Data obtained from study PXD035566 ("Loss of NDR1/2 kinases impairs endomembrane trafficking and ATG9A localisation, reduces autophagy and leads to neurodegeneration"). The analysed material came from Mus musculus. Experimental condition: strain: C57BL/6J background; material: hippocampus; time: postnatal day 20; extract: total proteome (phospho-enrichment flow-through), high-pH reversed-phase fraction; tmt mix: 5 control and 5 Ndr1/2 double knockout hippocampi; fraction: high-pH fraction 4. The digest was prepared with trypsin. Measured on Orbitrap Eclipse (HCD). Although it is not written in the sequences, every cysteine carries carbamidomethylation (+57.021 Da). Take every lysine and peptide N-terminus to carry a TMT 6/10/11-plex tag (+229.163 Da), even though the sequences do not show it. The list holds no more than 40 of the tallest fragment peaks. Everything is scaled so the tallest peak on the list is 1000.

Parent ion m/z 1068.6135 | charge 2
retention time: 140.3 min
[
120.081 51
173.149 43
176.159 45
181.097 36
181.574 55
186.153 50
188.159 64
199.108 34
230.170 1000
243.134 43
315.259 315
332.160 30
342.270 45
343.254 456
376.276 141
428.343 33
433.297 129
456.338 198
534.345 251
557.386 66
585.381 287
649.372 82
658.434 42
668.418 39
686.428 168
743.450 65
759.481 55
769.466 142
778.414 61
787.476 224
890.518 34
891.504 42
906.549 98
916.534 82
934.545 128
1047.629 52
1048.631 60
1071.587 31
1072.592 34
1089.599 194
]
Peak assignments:
mz,ion
376.276,y1
433.297,y2
534.345,y3
649.372,y4
778.414,y5
891.504,y6
1089.599,y8
343.254,b1
456.338,b2
585.381,b3
686.428,b4
787.476,b5
934.545,b6
1047.629,b7
1071.587,y8-H2O
668.418,b4-H2O
769.466,b5-H2O
916.534,b6-H2O
315.259,a1
428.343,a2
557.386,a3
658.434,a4
759.481,a5
906.549,a6
181.097,int(PT-H2O)
199.108,int(PT)
243.134,int(LE)
120.081,immonium F
230.170,tag ion
1048.631,b7 iso1
1072.592,y8-H2O iso1
Possible identities:
#1 ILETTFIPTIEDTGK 99%
Mods: only the fixed ones
Molecular formula: C92[13C]8H164N18[15N]2O30
Monoisotopic mass: 2135.2131 Da
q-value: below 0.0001